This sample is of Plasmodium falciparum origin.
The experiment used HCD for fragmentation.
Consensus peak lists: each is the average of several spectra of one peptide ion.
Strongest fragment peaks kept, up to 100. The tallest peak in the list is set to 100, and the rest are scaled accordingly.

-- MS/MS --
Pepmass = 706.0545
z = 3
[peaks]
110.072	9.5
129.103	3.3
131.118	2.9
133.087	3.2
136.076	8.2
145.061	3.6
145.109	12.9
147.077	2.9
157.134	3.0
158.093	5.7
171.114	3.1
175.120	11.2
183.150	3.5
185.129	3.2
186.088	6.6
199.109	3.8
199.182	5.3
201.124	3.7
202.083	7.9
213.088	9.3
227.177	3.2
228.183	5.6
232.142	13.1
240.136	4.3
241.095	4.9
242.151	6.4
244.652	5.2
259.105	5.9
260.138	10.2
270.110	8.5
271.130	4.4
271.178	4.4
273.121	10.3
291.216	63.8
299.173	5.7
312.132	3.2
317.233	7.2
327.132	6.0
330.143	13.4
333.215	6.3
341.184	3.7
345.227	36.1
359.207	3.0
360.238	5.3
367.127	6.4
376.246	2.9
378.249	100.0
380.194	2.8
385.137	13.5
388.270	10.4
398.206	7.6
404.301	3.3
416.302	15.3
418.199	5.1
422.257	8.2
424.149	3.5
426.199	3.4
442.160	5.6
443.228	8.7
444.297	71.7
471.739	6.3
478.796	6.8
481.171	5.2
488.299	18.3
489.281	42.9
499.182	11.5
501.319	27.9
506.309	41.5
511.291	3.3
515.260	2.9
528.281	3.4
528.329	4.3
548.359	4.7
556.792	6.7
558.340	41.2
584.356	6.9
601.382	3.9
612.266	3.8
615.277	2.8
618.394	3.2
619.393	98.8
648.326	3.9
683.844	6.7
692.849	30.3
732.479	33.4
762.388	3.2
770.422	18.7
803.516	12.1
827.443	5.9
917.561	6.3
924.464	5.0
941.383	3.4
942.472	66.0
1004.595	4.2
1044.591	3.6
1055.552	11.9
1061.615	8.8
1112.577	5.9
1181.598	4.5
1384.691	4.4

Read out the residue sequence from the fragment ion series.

Precursor m/z 706.0545, charge 3+, neutral mass 2115.142 Da.

Take water plus a proton (19.018) as the start and read the y series from the C-terminus:
y1 291.216: +272.198 = K(+144.10)
y2 378.249: +87.033 = S
y3 506.309: +128.060 = Q
y4 619.393: +113.084 = L/I
y5 732.479: +113.086 = L/I
y6 803.516: +71.037 = A
y7 917.561: +114.045 = N
y8 1004.595: +87.034 = S
y9 1061.615: +57.020 = G
Last y ion to MH+: 1054.53 = a gap (residues unknown)

b series, read from the N-terminus, starting from a proton (1.007):
b1 232.142: +231.135 = S with the terminal +144.10
b2 345.227: +113.085 = L/I
b3 444.297: +99.070 = V
b4 501.319: +57.022 = G
b5 558.340: +57.021 = G
b7 770.422: +212.082 = a gap, perhaps D + P
b8 827.443: +57.021 = G
b9 942.472: +115.029 = D
b10 1055.552: +113.080 = L/I
b11 1112.577: +57.025 = G
b ion 1384.691: +272.114 = a gap (residues unknown)

What the steps support is (itraq4)-SLVGG{212.082}GDLGSNALLQSK(itraq4); they leave the rest open. Mass does not tell L from I, so L stands for either.

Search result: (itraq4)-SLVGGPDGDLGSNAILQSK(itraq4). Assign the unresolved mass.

212.082 Da is PD, whose residues add up to 212.080.
Total: 2115.142 Da calculated, 2115.142 Da from the precursor.

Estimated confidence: very strong, 99%
Ions assigned:
mz,ion
145.06,GS internal
145.11,whole tag
157.13,AI-CO internal
158.09,NA-CO internal
171.11,LG internal
185.13,AI internal
186.09,NA internal
199.18,IL-CO internal
202.08,SN internal
213.09,PD internal
227.18,IL internal
232.14,b1+
241.10,GSN-H2O internal
242.15,LQ internal
244.65,y3-H2O++
259.11,GSN internal
270.11,GPD internal
273.12,SNA internal
291.22,y1+
299.17,NAI internal
317.23,a2+
327.13,GGPD internal
330.14,GSNA internal
345.23,b2+
360.24,y2-H2O+
378.25,y2+
385.14,PDGD internal
416.30,a3+
444.30,b3+
488.30,y3-H2O+
489.28,y3-NH3+
501.32,b4+
506.31,y3+
558.34,b5+
601.38,y4-H2O+
619.39,y4+
732.48,y5+
770.42,b7+
803.52,y6+
827.44,b8+
917.56,y7+
924.46,b9-H2O+
942.47,b9+
1004.60,y8+
1044.59,y9-NH3+
1055.55,b10+
1061.62,y9+
1112.58,b11+
1181.60,b12-H2O+
1384.69,b14+